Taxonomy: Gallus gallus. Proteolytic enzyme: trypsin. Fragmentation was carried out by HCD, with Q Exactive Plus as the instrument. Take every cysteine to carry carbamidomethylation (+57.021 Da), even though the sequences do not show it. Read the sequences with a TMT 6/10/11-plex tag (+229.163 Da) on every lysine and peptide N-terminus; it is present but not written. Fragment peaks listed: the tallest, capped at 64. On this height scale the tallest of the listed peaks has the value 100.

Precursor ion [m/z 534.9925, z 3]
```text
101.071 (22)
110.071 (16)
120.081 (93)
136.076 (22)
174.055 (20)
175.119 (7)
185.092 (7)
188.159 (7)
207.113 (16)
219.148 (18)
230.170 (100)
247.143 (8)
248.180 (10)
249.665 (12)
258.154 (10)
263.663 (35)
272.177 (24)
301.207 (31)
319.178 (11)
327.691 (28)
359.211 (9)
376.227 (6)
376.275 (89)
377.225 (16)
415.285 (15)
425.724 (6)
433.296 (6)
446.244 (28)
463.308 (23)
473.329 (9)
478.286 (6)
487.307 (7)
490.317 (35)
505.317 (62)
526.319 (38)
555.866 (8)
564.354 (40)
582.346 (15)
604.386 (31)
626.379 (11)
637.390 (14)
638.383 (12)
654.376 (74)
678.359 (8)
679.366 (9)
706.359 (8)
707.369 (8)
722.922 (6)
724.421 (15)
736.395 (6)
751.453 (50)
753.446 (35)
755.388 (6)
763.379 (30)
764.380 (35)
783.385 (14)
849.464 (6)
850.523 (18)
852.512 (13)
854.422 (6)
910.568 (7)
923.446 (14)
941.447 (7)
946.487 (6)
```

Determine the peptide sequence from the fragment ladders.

With a charge of 3+, the precursor at m/z 534.9925 amounts to 1601.956 Da as a neutral molecule.

y series read C-terminus first; origin at water plus a proton (19.018):
y1 376.275: +357.257 = K(+229.16)
y2 505.317: +129.042 = E
y3 604.386: +99.069 = V
y4 751.453: +147.067 = F
y5 850.523: +99.070 = V
From: last y ion; to: whole peptide (MH+); difference: 752.44 = a gap of unknown composition

b fragments, read from the N-terminus, starting with one proton (1.007):
b1 301.207: +300.200 = A with the terminal +229.16
b3 526.319: +225.112 = maybe P + Q; order not shown
b4 654.376: +128.057 = Q
b5 753.446: +99.070 = V
b6 852.512: +99.066 = V

So far the sequence reads A[225.112 Da]QVVFVEK, with masses in place of the unread parts.

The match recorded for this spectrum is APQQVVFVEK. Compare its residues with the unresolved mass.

225.112: PQ, 225.111 by calculation
Peptide mass: 1601.955 Da (calculated).

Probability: 99%
Interpreted peaks:
tag ion 230.17
imm. F 120.08
y1 376.28
b4 654.38
y2 505.32
y4 751.45
b3 526.32
b5 753.45
y3 604.39
b1 301.21
imm. Q 101.07
y5 850.52
int VF-CO 219.15
b6 852.51
a4 626.38
int VF 247.14
y2-H2O 487.31
y4++ 376.23